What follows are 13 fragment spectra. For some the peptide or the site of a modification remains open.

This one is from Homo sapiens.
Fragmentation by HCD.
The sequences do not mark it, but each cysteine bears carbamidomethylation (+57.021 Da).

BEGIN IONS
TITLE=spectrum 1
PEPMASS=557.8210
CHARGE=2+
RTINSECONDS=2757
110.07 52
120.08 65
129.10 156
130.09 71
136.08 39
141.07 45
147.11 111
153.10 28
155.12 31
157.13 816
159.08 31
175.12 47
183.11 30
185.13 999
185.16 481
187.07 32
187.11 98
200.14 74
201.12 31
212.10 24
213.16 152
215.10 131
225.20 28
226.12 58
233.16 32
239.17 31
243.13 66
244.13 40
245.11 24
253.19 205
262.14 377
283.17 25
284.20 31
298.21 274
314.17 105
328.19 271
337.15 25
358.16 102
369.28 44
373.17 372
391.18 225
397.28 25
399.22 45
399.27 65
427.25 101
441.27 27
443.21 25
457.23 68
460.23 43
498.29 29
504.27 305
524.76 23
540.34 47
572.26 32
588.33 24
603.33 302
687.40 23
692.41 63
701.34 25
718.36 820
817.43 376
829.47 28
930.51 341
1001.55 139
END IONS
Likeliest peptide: LALVDVLEDK - toss-up, 50%; LALVDVIEDK - toss-up, 50%
Mass alone cannot separate the I and L versions.
Interpreted peaks (top candidate):
- y1, 147.11
- y2, 262.14
- y3, 391.18
- y4, 504.27
- y5, 603.33
- y6, 718.36
- y7, 817.43
- y8, 930.51
- y9, 1001.55
- b2, 185.13
- b3, 298.21
- b4, 397.28
- y1-18, 129.10
- y1-17, 130.09
- y2-18, 244.13
- y2-17, 245.11
- y3-18, 373.17
- a2, 157.13
- a4, 369.28
- int LV-28, 185.16
- int VD-28, 187.11
- int LV, 213.16
- int VD, 215.10
- int LE, 243.13
- int ALV, 284.20
- int VDV, 314.17
- int LVD, 328.19
- int LED, 358.16
- int LVDV, 427.25
- int DVLE, 457.23

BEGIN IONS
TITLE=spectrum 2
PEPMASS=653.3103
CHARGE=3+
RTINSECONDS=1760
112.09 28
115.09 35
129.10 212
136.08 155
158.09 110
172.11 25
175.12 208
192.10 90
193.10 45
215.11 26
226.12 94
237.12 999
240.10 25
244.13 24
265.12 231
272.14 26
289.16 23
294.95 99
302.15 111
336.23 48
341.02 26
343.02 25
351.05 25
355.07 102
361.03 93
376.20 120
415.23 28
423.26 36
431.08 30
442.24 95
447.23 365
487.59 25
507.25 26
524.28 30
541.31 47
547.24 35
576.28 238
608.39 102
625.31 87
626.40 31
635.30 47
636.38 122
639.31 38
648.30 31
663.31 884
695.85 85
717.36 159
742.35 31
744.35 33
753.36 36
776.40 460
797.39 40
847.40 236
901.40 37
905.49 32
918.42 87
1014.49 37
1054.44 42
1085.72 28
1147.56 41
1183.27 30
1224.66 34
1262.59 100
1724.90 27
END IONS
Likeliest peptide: TYTSDKDENKLSEASGGR - near certain, 99%
Formula: C79H128N24O34
Error: +3.4 ppm
Interpreted peaks:
- y1, 175.12
- y3, 289.16
- y4, 376.20
- y5, 447.23
- y6, 576.28
- y7, 663.31
- y8, 776.40
- y11, 1147.56
- y12, 1262.59
- y13(2+), 695.85
- y14(2+), 753.36
- y16(2+), 847.40
- b2, 265.12
- b9, 1054.44
- b11(2+), 648.30
- y1-17, 158.09
- y2-17, 215.11
- y3-17, 272.14
- y14-18(2+), 744.35
- b11-18(2+), 639.31
- a2, 237.12
- int DK, 244.13
- Imm-R-17, 112.09
- Imm-Y, 136.08

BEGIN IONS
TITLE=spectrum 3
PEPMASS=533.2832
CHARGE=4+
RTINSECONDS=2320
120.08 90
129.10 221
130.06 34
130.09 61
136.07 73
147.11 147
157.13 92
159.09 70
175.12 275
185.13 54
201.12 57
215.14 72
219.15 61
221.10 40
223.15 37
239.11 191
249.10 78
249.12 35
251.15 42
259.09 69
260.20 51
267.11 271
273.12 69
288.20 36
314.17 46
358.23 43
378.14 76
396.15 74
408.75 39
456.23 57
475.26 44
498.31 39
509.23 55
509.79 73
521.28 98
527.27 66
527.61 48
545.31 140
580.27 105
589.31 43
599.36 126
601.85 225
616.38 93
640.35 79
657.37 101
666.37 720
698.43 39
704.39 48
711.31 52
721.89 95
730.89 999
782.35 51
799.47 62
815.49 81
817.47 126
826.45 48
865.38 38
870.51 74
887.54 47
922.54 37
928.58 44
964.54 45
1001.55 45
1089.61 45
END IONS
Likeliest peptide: (ac)-QKFSHEEIAMATVTALRR - near certain, 99%
Formula: C92H152N28O28S
Error: -0.7 ppm
Interpreted peaks:
- y1, 175.12
- y5, 616.38
- y6(2+), 358.23
- y7(2+), 408.75
- y8, 887.54
- y9(2+), 509.79
- y10, 1089.61
- y10(2+), 545.31
- y11(2+), 601.85
- y12(2+), 666.37
- y13(2+), 730.89
- y4-17, 498.31
- y5-17, 599.36
- y6-17, 698.43
- y7-17, 799.47
- y8-17, 870.51
- y9-17, 1001.55
- y12-18(2+), 657.37
- y13-18(2+), 721.89
- b6-17, 782.35
- int IA-28, 157.13
- int IA, 185.13
- int TV, 201.12
- int HE-28, 239.11
- int HE-18, 249.10
- int EE, 259.09
- int HE, 267.11
- int EIA, 314.17
- int HEE-18, 378.14
- int HEE, 396.15
- int HEEI, 509.23
- Imm-F, 120.08

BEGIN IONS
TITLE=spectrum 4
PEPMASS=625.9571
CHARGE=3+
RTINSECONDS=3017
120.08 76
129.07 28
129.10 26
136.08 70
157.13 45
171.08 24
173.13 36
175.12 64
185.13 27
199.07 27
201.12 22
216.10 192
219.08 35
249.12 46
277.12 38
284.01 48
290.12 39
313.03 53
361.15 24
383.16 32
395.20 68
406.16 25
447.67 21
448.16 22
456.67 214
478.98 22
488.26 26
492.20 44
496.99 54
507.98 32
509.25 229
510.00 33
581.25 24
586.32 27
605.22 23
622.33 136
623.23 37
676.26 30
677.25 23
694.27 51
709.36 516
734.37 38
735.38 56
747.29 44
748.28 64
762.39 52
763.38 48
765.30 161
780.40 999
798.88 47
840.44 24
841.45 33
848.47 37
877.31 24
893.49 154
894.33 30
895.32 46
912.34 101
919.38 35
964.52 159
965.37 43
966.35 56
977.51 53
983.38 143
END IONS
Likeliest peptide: TNYDEAAM(ox)AIASLNGYR - near certain, 99%
Formula: C79H122N22O29S
Error: +1.4 ppm
Interpreted peaks:
- y1, 175.12
- y3, 395.20
- y4, 509.25
- y5, 622.33
- y6, 709.36
- y7, 780.40
- y8, 893.49
- y9, 964.52
- b2, 216.10
- b5, 623.23
- b6, 694.27
- b7, 765.30
- b8, 912.34
- b9, 983.38
- y7-18, 762.39
- y7-17, 763.38
- b2-17, 199.07
- b3-18, 361.15
- b5-18, 605.22
- b6-18, 676.26
- b6-17, 677.25
- b7-18, 747.29
- b7-17, 748.28
- b8-18, 894.33
- b8-17, 895.32
- b9-64, 919.38
- b9-18, 965.37
- b9-17, 966.35
- int AI-28, 157.13
- int SL-28, 173.13
- int AI, 185.13
- int SL, 201.12
- int AM(ox), 219.08
- int AAM(ox), 290.12
- Imm-Y, 136.08

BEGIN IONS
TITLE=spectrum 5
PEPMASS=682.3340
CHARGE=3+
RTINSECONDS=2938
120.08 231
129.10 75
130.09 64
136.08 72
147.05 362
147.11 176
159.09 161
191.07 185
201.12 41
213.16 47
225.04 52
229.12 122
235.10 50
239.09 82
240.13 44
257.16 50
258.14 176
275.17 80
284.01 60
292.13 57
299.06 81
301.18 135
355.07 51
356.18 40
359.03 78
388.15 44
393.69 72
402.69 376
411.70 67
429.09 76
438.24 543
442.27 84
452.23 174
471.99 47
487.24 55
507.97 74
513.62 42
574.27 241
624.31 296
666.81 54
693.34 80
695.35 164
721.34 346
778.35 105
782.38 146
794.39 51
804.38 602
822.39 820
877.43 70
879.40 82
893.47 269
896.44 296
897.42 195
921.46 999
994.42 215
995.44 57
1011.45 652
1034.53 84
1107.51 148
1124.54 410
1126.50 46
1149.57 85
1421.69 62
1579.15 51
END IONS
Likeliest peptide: RSWGSFTVLDNSAWYQK - near certain, 99%
Formula: C94H133N25O27
Error: -0.1 ppm
Interpreted peaks:
- y1, 147.11
- y2, 275.17
- y3, 438.24
- y4, 624.31
- y5, 695.35
- y6, 782.38
- y7, 896.44
- y8, 1011.45
- y9, 1124.54
- b4, 487.24
- b5, 574.27
- b6, 721.34
- b7, 822.39
- b7(2+), 411.70
- b8, 921.46
- b9, 1034.53
- b10, 1149.57
- b13, 1421.69
- b14(2+), 804.38
- y1-18, 129.10
- y1-17, 130.09
- y2-18, 257.16
- y2-17, 258.14
- y7-17, 879.40
- y8-17, 994.42
- y9-17, 1107.51
- b7-18(2+), 402.69
- b8-18(2+), 452.23
- a6, 693.34
- a7, 794.39
- a8, 893.47
- int TV, 201.12
- int VL, 213.16
- int LD, 229.12
- int YQ, 292.13
- int DNSA, 388.15
- Imm-F, 120.08
- Imm-Y, 136.08
- Imm-W, 159.09

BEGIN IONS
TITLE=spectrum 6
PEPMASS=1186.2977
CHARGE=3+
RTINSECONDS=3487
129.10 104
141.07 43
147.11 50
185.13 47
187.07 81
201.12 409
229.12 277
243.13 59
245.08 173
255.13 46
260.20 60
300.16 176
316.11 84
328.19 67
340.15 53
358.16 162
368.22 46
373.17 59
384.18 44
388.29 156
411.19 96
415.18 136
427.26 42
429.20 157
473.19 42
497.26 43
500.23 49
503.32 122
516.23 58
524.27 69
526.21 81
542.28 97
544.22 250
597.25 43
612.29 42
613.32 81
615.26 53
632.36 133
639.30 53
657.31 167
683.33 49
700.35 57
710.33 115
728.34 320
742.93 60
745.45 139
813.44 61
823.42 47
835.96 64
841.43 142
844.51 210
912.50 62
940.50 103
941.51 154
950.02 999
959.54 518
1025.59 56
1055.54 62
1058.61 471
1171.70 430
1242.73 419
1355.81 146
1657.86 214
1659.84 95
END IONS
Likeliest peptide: VGVGAVGMACAISILMKDLADELALVDVIEDKLK - very likely, 90%
Formula: C156H270N38O49S3
Error: -7.1 ppm
Interpreted peaks:
- y1, 147.11
- y2, 260.20
- y3, 388.29
- y4, 503.32
- y5, 632.36
- y6, 745.45
- y7, 844.51
- y8, 959.54
- y9, 1058.61
- y10, 1171.70
- y11, 1242.73
- y12, 1355.81
- y13(2+), 742.93
- y15(2+), 835.96
- y17(2+), 950.02
- a2, 129.10
- int AI, 185.13
- int AD, 187.07
- int IS, 201.12
- int DL, 229.12
- int EL, 243.13
- int DE, 245.08
- int DLA, 300.16
- int ADE, 316.11
- int LVD, 328.19
- int DEL-18, 340.15
- int DEL, 358.16
- int EDK, 373.17
- int DLAD, 415.18
- int ELAL, 427.26
- int LADE, 429.20

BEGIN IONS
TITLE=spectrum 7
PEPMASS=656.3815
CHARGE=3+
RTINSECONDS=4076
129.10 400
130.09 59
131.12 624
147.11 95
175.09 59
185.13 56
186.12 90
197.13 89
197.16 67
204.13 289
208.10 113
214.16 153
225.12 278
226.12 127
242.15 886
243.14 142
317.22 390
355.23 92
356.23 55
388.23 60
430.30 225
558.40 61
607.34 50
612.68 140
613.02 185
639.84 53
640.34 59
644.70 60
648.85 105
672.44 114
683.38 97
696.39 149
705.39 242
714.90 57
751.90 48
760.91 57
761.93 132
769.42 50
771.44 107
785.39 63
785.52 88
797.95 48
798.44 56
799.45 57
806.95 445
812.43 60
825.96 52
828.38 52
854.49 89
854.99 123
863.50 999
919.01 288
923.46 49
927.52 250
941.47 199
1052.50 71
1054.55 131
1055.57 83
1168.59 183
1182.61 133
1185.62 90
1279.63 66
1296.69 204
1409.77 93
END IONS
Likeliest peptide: LQLAIRNDEELNKLLGK - near certain, 99%
Formula: C86H151N25O27
Error: +0.8 ppm
Interpreted peaks:
- y1, 147.11
- y2, 204.13
- y3, 317.22
- y4, 430.30
- y5, 558.40
- y6, 672.44
- y7, 785.52
- y12(2+), 714.90
- y13(2+), 771.44
- y14(2+), 806.95
- y15(2+), 863.50
- y16(2+), 927.52
- b2, 242.15
- b3, 355.23
- b10, 1182.61
- b13(2+), 769.42
- b14(2+), 825.96
- y1-18, 129.10
- y1-17, 130.09
- y2-18, 186.12
- y14-18(2+), 797.95
- y14-17(2+), 798.44
- y15-18(2+), 854.49
- y15-17(2+), 854.99
- y16-17(2+), 919.01
- b2-17, 225.12
- b11-17(2+), 639.84
- b13-17(2+), 760.91
- a2, 214.16
- int LA, 185.13
- int NK, 243.14
- int LNK, 356.23
- b11-17(2+) isotope, 640.34

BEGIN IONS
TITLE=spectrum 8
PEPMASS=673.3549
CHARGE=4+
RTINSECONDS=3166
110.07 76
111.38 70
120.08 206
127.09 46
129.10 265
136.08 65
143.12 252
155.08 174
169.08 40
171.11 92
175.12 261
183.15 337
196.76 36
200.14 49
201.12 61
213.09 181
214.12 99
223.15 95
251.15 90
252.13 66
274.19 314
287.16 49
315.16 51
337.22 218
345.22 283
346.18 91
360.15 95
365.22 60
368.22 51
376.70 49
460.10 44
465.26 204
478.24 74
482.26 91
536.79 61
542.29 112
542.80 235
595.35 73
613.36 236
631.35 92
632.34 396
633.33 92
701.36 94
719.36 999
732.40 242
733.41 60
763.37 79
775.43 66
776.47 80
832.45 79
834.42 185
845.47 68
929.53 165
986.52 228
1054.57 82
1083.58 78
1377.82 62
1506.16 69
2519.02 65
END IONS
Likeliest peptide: (carb)-VEWGPQNIRVNSLAPGPISGTEGLR - very likely, 90%
Formula: C117H188N36O37
Error: -1.2 ppm
Interpreted peaks:
- y1, 175.12
- y3, 345.22
- y6, 632.34
- y7, 719.36
- y8, 832.45
- y9(2+), 465.26
- y10, 986.52
- y11, 1083.58
- y11(2+), 542.29
- y7-18, 701.36
- y16-18(2+), 775.43
- int PGP, 252.13
- int PGPI, 365.22

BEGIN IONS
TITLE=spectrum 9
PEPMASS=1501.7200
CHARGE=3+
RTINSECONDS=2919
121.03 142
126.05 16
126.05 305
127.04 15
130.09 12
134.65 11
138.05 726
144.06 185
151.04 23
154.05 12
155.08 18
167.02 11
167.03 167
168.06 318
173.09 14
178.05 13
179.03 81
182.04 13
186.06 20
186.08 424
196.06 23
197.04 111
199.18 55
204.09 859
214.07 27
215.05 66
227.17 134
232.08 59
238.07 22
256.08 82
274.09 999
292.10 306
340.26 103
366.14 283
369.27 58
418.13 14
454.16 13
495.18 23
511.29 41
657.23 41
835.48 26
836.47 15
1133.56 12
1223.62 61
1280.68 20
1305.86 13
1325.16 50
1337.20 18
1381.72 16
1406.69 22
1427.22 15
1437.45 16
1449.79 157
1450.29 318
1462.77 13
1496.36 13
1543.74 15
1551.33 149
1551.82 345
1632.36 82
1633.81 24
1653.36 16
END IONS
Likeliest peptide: HRRIHKGEKPYECYICGKFFSQMSYLTIHHRIHSGE as its M+1 isotope - long shot, 35%; HRRIHKGEKPYECYICGKFFSQ(deam)MSYLTIHHRIHSGE - long shot, 20%
Deamidation and a 13C precursor both add about 1 Da.
Interpreted peaks (top candidate):
- y12, 1462.77

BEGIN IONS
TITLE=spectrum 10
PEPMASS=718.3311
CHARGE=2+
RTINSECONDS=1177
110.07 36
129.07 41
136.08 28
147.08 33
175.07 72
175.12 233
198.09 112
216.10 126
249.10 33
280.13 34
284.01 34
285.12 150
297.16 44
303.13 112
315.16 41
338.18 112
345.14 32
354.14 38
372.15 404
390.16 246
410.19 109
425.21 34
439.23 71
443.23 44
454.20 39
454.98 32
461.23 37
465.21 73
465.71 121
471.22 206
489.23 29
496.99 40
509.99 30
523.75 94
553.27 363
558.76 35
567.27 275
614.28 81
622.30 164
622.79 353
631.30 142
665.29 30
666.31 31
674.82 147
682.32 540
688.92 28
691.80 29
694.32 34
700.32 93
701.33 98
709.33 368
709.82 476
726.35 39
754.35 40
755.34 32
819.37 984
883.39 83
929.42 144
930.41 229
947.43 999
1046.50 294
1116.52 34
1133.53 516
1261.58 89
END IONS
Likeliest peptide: SSQSVQHENTYR - near certain, 99%
Formula: C58H90N20O23
Error: -0.8 ppm
Interpreted peaks:
- y1, 175.12
- y2, 338.18
- y3, 439.23
- y4, 553.27
- y5, 682.32
- y6, 819.37
- y6(2+), 410.19
- y7, 947.43
- y8, 1046.50
- y8(2+), 523.75
- y9, 1133.53
- y9(2+), 567.27
- y10(2+), 631.30
- y11(2+), 674.82
- b2, 175.07
- b3, 303.13
- b4, 390.16
- b5, 489.23
- b7, 754.35
- b8, 883.39
- y5-17, 665.29
- y7-18, 929.42
- y7-17, 930.41
- y7-18(2+), 465.21
- y7-17(2+), 465.71
- y9-17, 1116.52
- y9-17(2+), 558.76
- y10-18(2+), 622.30
- y10-17(2+), 622.79
- b3-18, 285.12
- b4-18, 372.15
- b5-18, 471.22
- a2, 147.08
- a5, 461.23
- a7, 726.35
- precursor-18(2+), 709.33
- precursor-17(2+), 709.82
- int SQ-18, 198.09
- int SQ, 216.10
- int QSV-18, 297.16
- int QSV, 315.16
- int ENT, 345.14
- int QSVQ, 443.23
- Imm-H, 110.07
- Imm-Y, 136.08

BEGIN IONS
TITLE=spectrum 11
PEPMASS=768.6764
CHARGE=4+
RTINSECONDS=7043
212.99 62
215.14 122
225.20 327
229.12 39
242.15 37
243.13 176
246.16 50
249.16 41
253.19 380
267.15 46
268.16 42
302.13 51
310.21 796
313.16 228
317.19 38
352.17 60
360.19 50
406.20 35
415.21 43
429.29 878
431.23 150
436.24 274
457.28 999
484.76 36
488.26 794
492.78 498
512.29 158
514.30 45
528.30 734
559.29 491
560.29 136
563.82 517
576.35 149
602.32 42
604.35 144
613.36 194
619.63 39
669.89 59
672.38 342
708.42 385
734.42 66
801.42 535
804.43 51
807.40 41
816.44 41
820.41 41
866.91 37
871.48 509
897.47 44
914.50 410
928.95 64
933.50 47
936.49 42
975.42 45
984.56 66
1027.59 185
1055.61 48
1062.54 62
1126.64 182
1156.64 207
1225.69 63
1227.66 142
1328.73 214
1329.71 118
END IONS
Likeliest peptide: RVGAGAPVYLAAVLEYLTAEILELAGNAAR - near certain, 99%
Formula: C139H227N37O41
Error: -1.6 ppm
Interpreted peaks:
- y2, 246.16
- y3, 317.19
- y4, 431.23
- y5, 488.26
- y6, 559.29
- y7, 672.38
- y8, 801.42
- y9, 914.50
- y10, 1027.59
- y10(2+), 514.30
- y11, 1156.64
- y12, 1227.66
- y13, 1328.73
- b6, 512.29
- b8, 708.42
- b9, 871.48
- b9(2+), 436.24
- b10, 984.56
- b10(2+), 492.78
- b11, 1055.61
- b11(2+), 528.30
- b12, 1126.64
- b12(2+), 563.82
- b13, 1225.69
- b13(2+), 613.36
- b14(2+), 669.89
- b15(2+), 734.42
- y9-17, 897.47
- b13-18(2+), 604.35
- int LT, 215.14
- int AAV, 242.15
- int LE, 243.13
- int TAE, 302.13
- int PVY, 360.19
- int LEY, 406.20
- int LTAE, 415.21

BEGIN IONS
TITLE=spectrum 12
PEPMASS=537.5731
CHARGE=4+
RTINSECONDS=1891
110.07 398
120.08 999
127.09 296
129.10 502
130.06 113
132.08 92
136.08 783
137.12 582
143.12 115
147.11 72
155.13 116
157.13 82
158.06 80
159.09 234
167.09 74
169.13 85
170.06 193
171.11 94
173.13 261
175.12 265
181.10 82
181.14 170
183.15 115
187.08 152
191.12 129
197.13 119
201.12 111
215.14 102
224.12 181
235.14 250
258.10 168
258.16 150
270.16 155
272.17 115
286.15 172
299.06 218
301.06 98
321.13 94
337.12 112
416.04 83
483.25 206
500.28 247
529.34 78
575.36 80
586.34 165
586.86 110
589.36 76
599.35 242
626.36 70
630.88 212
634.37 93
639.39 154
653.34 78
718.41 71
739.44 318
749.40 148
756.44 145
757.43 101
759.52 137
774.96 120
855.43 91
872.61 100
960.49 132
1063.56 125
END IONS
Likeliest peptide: KSAVNVASIQNYLSKIKKR - near certain, 99%
Formula: C95H167N29O27
Error: +2.2 ppm
Interpreted peaks:
- y1, 175.12
- y6, 759.52
- y7, 872.61
- y9(2+), 575.36
- y10(2+), 639.39
- y12(2+), 739.44
- y13(2+), 774.96
- b5, 500.28
- b6, 599.35
- b8, 757.43
- y10-17(2+), 630.88
- b5-17, 483.25
- Imm-Y, 136.08

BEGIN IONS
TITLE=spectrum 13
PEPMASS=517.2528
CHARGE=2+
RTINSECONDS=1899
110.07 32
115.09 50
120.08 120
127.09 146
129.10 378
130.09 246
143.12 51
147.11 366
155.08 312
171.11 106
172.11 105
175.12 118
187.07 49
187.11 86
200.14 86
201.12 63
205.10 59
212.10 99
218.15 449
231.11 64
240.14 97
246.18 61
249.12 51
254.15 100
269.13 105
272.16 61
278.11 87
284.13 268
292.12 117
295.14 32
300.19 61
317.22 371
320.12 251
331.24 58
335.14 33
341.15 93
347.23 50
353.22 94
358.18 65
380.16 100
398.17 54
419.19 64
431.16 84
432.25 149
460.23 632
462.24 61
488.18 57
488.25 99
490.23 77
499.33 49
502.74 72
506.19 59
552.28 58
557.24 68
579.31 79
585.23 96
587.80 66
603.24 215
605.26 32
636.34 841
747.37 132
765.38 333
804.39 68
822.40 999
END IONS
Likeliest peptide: GGPGEGFDVAK - near certain, 99%
Formula: C45H68N12O16
Error: +3.3 ppm
Interpreted peaks:
- y1, 147.11
- y2, 218.15
- y3, 317.22
- y4, 432.25
- y5, 579.31
- y6, 636.34
- y7, 765.38
- y8, 822.40
- y9(2+), 460.23
- b3, 212.10
- b4, 269.13
- b5, 398.17
- y1-18, 129.10
- y1-17, 130.09
- y2-18, 200.14
- y2-17, 201.12
- y3-17, 300.19
- y7-18, 747.37
- y8-18, 804.39
- b5-18, 380.16
- int GP-28, 127.09
- int VA-28, 143.12
- int GP, 155.08
- int VA, 171.11
- int GE, 187.07
- int GF, 205.10
- int PGE, 284.13
- int GFD, 320.12
- int GPGE, 341.15
- int GFDV, 419.19
- int PGEGFD, 603.24
- Imm-F, 120.08